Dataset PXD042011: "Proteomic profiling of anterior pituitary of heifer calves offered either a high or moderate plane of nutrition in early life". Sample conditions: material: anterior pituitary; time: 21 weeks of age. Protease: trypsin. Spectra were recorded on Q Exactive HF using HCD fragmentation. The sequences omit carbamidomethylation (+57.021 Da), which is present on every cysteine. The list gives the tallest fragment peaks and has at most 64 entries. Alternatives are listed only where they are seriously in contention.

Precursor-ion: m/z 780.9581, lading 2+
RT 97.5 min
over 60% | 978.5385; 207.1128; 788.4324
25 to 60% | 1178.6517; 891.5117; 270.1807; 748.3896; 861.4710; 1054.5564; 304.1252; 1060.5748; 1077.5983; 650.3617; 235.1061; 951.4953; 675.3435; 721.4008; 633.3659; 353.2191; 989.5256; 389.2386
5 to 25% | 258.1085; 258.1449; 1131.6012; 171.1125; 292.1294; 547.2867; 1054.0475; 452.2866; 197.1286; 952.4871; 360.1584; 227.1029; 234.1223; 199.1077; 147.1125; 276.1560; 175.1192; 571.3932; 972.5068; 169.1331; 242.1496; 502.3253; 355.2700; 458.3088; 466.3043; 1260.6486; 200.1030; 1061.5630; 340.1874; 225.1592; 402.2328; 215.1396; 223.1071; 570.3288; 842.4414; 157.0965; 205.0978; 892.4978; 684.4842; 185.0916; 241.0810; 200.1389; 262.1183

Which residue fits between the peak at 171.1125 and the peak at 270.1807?
A gap of 99.0682 fits valine (V), residue mass 99.0684.

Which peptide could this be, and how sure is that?
IGVITVSGLAGFISAR (confident)

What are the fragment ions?
171.1125: b2
175.1192: y1
242.1496: internal GLA
258.1449: internal SGL
270.1807: b3
466.3043: b5-H2O
650.3617: y6
721.4008: y7
891.5117: y9
978.5385: y10
1060.5748: y11-NH3
1077.5983: y11
1178.6517: y12

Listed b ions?
b2 and b3.

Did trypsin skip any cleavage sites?
Missed cleavages: none.

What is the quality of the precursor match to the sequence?
By calculation the m/z is 780.9590, which means an error of -1.2 ppm.

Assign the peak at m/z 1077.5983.
The peak at m/z 1077.5983 is the ion y11, which here means the last 11 residues (VSGLAGFISAR), charge 1+.